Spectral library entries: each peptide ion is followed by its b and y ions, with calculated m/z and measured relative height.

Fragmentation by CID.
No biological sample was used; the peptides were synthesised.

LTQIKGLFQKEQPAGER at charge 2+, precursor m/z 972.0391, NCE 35
304.162	1	y2
343.198	7	b3
361.183	3	y3
432.220	2	y4
451.279	1	b8++
456.282	10	b4
457.738	4	y8++
515.308	4	b9++
529.273	40	y5
579.356	3	b10++
584.377	4	b5
595.302	1	y10++
641.398	9	b6
657.331	24	y6
680.354	5	y12++
744.402	26	y13++
754.482	15	b7
756.433	2	b13++
786.374	33	y7
800.944	12	y14++
820.462	2	b15++
864.973	6	y15++
901.551	11	b8
914.469	32	y8
915.497	27	y16++
1029.609	10	b9
1042.528	21	y9
1157.704	12	b10
1189.596	44	y10
1286.747	15	b11
1302.680	11	y11
1359.702	100	y12
1414.805	30	b12
1487.797	20	y13
1511.858	1	b13
1582.895	3	b14
1600.881	4	y14
1728.939	1	y15
1768.959	7	b16

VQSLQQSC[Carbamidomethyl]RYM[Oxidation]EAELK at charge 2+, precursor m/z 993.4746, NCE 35
315.166	5	b3
389.239	10	y3
428.250	7	b4
460.277	59	y4
528.263	1	y8++
544.269	5	b9++
556.309	15	b5
589.319	16	y5
608.278	1	y9++
684.367	15	b6
699.319	15	b11++
715.824	5	y11++
736.355	19	y6
763.840	28	b12++
771.400	17	b7
779.853	20	y12++
799.359	47	b13++
836.395	31	y13++
863.880	55	b14++
879.911	100	y14++
899.418	20	y7
920.422	43	b15++
943.940	27	y15++
1055.519	10	y8
1087.531	43	b9
1215.550	19	y9
1250.595	43	b10
1302.582	40	y10
1397.630	31	b11
1430.640	17	y11
1526.673	68	b12
1558.699	7	y12
1597.710	36	b13
1671.783	1	y13
1726.752	92	b14
1758.815	6	y14
1839.836	12	b15

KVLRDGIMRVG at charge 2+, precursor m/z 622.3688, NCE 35
175.108	1	y2
228.171	2	b2
288.170	1	y5++
331.209	4	y3
335.206	1	b6++
341.255	3	b3
374.195	1	y7++
391.748	1	b7++
452.245	8	y8++
457.268	3	b8++
462.249	6	y4
497.356	21	b4
508.787	10	y9++
535.319	80	b9++
558.321	11	y10++
575.333	21	y5
584.853	61	b10++
612.383	100	b5
632.355	97	y6
669.404	1	b6
747.382	26	y7
782.488	14	b7
903.483	3	y8
913.529	11	b8
1016.567	1	y9
1069.630	1	b9
1115.635	8	y10
1168.698	1	b10